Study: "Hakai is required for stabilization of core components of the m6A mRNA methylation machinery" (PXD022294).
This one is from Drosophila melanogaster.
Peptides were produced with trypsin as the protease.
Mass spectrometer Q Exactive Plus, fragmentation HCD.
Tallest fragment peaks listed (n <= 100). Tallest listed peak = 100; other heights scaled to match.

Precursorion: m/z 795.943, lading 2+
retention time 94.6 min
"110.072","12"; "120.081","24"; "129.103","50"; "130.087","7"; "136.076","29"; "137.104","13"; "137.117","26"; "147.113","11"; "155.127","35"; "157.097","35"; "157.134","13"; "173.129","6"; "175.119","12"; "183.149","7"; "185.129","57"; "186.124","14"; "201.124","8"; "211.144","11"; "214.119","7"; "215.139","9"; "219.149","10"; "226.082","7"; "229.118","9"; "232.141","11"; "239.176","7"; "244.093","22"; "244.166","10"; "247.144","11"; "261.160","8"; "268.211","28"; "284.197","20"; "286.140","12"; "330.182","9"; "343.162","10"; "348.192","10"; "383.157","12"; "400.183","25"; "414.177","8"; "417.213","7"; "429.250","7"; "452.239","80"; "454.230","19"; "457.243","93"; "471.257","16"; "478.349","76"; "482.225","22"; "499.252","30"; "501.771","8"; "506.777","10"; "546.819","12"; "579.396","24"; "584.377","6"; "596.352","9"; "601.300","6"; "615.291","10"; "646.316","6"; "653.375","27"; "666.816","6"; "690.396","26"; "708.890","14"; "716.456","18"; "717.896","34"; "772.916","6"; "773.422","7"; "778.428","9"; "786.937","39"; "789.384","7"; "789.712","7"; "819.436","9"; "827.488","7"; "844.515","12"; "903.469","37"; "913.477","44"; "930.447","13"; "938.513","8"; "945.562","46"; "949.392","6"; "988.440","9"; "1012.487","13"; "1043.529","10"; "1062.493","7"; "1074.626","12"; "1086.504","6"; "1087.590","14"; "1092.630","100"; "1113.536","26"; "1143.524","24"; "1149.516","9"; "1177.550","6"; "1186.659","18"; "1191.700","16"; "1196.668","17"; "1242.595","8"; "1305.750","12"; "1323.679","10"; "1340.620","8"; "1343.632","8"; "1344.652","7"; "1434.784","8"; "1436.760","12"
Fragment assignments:
y1 +K[+8.0142] 155.127
y2 +L 268.211
y4 +PL 478.349
y5 +T 579.396
y6 +H 716.456
y7 +Q 844.515
y8 +T 945.562
y9 +F 1092.630
y9^2 546.819
y10 +V 1191.700
y10^2 596.352
y11 +N 1305.750
y11^2 653.375
y12 +E 1434.784
y12^2 717.896
b2 +GV 157.097
b3 +E 286.140
b4 +N 400.183
b5 +V 499.252
b6 +F 646.316
b9 +TQH 1012.487
b10 +T 1113.536
b12 +PL 1323.679
b13 +L 1436.760
y1-18 137.117
y7-17 827.488
y9-18 1074.626
y12-18^2 708.890
b4-17 383.157
b5-17 482.225
a2 129.103
a5 471.257
precursor-18^2 786.937
PL-28 internal 183.149
NV-28 internal 186.124
VE-28 internal 201.124
PL internal 211.144
NV internal 214.119
VF-28 internal 219.149
EN-18 internal 226.082
VE internal 229.118
EN internal 244.093
VF internal 247.144
VFT-18 internal 330.182
VEN internal 343.162
VFT internal 348.192
H immonium 110.072
F immonium 120.081
Putative peptide: GVENVFTQHTPLLK[+8.0142] (0.99)
Formula: C66[13C]6H115N17[15N]2O21; Calculated monoisotopic mass: 1589.8657 Da; Share of listed intensity explained: 55%; Bonds covered: 11 of 13; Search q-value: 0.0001; Taxon: Drosophila melanogaster